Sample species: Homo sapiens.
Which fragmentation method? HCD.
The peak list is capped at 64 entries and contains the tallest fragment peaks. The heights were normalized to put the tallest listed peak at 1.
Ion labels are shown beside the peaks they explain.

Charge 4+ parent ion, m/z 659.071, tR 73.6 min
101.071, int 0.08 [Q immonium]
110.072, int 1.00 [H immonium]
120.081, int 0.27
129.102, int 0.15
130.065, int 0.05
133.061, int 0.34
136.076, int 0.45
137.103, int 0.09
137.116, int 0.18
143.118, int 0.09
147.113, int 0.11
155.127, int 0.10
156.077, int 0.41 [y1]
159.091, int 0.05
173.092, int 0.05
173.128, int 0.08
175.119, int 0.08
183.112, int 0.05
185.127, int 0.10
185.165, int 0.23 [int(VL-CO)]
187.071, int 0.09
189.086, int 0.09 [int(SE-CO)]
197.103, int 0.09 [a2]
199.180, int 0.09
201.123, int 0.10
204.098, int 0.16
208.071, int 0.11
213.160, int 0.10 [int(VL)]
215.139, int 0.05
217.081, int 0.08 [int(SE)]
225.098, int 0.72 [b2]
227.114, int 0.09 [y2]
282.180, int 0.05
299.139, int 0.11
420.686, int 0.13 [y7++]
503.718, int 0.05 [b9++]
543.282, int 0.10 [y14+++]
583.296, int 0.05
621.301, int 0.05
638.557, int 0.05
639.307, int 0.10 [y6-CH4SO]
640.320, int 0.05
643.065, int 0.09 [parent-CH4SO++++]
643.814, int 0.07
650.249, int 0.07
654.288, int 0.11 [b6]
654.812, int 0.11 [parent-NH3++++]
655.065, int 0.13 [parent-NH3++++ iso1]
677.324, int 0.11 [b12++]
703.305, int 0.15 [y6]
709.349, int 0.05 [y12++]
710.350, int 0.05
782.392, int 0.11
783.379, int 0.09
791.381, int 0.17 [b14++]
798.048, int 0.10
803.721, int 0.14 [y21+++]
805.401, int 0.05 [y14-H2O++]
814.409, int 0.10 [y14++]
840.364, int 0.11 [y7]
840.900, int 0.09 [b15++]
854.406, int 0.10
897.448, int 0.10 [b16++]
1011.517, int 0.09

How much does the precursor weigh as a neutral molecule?
Neutral mass: 2632.255 Da; formula: (m/z − 1.00728) × 4.

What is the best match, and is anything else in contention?
- SHSENVSQHPLHVEVLHSEIM[Oxidation]AH	99%

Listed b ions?
b2, b6, b9, b12, b14, b15 and b16.